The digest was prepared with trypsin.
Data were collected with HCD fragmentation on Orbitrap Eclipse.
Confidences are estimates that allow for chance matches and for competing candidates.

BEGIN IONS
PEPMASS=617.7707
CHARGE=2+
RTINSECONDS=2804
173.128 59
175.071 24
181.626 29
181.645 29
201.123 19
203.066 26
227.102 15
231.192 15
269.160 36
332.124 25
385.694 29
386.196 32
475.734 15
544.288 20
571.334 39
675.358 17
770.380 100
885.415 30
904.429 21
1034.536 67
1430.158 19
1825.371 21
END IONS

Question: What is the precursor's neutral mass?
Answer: 1233.527 Da, calculated as (m/z − 1.00728) × 2.

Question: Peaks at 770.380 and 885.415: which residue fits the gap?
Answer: Difference 115.035, in line with aspartate (D) (residue mass 115.027).

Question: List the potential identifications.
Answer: DSFDPEFQHL
Posterior probability: 99%
Other candidates: none

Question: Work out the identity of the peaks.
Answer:
269.160,y2
544.288,y4
770.380,y6
385.694,y6(2+)
885.415,y7
203.066,b2
332.124,b3-18
175.071,a2
227.102,internal PE

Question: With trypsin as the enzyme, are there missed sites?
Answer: Zero missed sites.